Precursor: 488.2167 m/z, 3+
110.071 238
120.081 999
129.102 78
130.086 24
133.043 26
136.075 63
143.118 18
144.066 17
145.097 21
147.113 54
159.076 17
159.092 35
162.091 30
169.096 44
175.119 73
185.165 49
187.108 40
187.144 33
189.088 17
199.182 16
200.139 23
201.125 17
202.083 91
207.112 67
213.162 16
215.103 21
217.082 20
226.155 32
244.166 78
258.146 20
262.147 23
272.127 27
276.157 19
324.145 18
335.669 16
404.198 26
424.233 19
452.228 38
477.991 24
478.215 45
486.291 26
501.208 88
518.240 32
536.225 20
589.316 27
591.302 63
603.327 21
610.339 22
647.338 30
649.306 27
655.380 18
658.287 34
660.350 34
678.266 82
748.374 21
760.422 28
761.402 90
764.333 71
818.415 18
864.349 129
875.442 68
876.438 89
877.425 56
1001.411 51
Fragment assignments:
mz,ion
147.113,y1
244.166,y2
404.198,y3
518.240,y4
678.266,y5
864.349,y6
1001.411,y7
501.208,y7²⁺
658.287,y10²⁺
129.102,y1-H2O
130.086,y1-NH3
226.155,y2-H2O
207.112,a2
202.083,internal-SN
324.145,internal-HW
452.228,internal-SNIH
110.071,Imm-H
120.081,Imm-F
133.043,Imm-C(cam)
159.092,Imm-W
Putative IDs:
* FSNIHWC[Carbamidomethyl]NC[Carbamidomethyl]PK, 0.99
Modifications: carbamidomethylation on C7 and carbamidomethylation on C9 | Theoretical neutral mass: 1461.6282 Da | Precursor mass error: +0.1 ppm | Explained intensity: 60% | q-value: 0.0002 | From protein: Urokinase-type plasminogen activator (PLAU, P00749) | Position in protein: 45-55 | Taxon: Homo sapiens | Precursor neutral mass: 1461.628 Da | Stretches of unproven order: S2-I4

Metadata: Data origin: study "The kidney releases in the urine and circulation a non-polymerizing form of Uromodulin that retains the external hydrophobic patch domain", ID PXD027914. Derived from Homo sapiens. Experimental condition: material: urine; method: Orbitrap Exploris 480, FAIMS 3 compensation voltages, 180 min gradient. Proteolytic enzyme: trypsin. Fragmentation was carried out by HCD.